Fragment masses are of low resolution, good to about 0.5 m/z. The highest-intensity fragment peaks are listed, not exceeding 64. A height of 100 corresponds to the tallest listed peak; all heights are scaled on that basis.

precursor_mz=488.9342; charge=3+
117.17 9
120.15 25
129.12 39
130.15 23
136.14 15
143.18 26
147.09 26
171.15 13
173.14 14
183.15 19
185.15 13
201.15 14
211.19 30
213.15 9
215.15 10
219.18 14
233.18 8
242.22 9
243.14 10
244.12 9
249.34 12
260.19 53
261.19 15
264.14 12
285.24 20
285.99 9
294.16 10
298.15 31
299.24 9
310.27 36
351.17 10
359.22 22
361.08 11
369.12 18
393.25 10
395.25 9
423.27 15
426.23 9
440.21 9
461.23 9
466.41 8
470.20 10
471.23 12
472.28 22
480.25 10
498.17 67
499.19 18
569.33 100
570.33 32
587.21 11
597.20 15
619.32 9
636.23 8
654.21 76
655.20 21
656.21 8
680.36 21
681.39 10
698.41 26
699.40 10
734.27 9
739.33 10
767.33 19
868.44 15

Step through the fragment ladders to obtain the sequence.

Since the precursor at m/z 488.9342 has charge 3+, its neutral mass is 1463.781 Da.

In the y series, reading runs from the C-terminus and begins at water plus a proton (19.018):
y1 147.09: +128.07 = K/Q
y2 260.19: +113.10 = L/I
y3 359.22: +99.03 = V
y4 472.28: +113.06 = L/I
y5 569.33: +97.05 = P
y6 698.41: +129.08 = E
y8 868.44: +170.03 = a gap that fits A + V, or G + L/I (order open)
From the last y ion up to MH+: 596.35 = an unresolved gap

b series read N-terminus first; origin at a proton (1.007):
b2 298.15: +297.14 = a gap that fits C(+57.02) + H (order open)
b3 369.12: +70.97 = A
b4 498.17: +129.05 = E
b5 597.20: +99.03 = V
b6 654.21: +57.01 = G
b7 767.33: +113.12 = L/I

Putting the steps together: (297.14 Da)AEVGLEPLVL(K/Q). This is not a full sequence. Mass does not tell L from I, so L stands for either.

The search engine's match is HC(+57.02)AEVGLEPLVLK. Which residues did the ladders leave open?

Gap 297.14 -> HC(+57.02) (297.090)
The whole peptide comes to 1463.781 Da, against 1463.781 measured.

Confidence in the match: 99%
Marked peaks: 129.12 [y1-H2O+], 147.09 [y1+], 185.15 [b3++], 243.14 [y2-NH3+], 260.19 [y2+], 298.15 [b2+], 359.22 [y3+], 369.12 [b3+], 470.20 [a4+], 472.28 [y4+], 498.17 [b4+], 499.19 [b4+ isotope], 569.33 [y5+], 570.33 [y5+ isotope], 597.20 [b5+], 636.23 [b6-H2O+], 654.21 [b6+], 655.20 [b6+ isotope], 698.41 [y6+], 699.40 [y6+ isotope], 767.33 [b7+], 868.44 [y8+]